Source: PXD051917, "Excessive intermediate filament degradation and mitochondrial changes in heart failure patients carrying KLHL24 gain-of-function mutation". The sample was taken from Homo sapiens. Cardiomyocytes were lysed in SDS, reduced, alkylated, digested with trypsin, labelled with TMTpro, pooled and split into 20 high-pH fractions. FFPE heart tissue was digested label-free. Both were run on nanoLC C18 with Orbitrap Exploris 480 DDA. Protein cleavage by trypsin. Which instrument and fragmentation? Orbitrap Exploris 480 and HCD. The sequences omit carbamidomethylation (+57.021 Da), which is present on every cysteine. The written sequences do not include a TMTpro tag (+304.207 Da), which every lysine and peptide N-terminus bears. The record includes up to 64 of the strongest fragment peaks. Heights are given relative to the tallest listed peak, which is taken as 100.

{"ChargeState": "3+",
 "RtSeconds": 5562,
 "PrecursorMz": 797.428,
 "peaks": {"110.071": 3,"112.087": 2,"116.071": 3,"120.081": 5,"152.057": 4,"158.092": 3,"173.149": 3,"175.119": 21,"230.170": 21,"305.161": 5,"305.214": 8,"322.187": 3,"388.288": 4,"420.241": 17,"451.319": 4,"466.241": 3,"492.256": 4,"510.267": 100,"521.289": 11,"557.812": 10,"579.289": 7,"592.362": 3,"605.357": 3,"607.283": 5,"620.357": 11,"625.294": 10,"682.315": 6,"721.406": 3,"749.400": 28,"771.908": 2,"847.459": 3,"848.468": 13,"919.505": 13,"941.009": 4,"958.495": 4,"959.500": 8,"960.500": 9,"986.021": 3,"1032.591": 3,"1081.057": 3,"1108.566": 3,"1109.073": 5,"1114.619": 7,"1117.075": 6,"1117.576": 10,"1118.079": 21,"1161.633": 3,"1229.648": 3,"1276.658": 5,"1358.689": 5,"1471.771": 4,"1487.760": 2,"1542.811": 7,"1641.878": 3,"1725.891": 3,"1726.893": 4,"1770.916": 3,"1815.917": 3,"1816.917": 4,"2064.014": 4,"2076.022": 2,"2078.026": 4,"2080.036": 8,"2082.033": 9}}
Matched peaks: 112.087 -> imm. R-NH3, 120.081 -> imm. F, 158.092 -> y1-NH3, 175.119 -> y1, 305.161 -> y2-NH3, 305.214 -> cleaved tag, 322.187 -> y2, 420.241 -> b1, 492.256 -> y4-H2O, 510.267 -> y4, 521.289 -> b2, 557.812 -> y7^2+, 592.362 -> a3, 605.357 -> int DKG, 607.283 -> y5-H2O, 620.357 -> b3, 625.294 -> y5, 682.315 -> y6, 721.406 -> a4, 749.400 -> b4, 771.908 -> y11^2+, 848.468 -> b5, 919.505 -> b6, 941.009 -> b12^2+, 986.021 -> y15^2+, 1032.591 -> b7, 1114.619 -> y7, 1161.633 -> b8, 1229.648 -> y8, 1276.658 -> b9, 1358.689 -> y9, 1471.771 -> y10, 1542.811 -> y11, 1641.878 -> y12, 1770.916 -> y13
Proposed peptide: DTVEVALEDKGDSTFR [firm]
Modified residues: only the fixed ones
Molecular formula: C91[13C]14H170N22[15N]4O36
Theoretical neutral mass: 2389.2622 Da
Explained intensity: 67%
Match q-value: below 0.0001
Protein's organism: Homo sapiens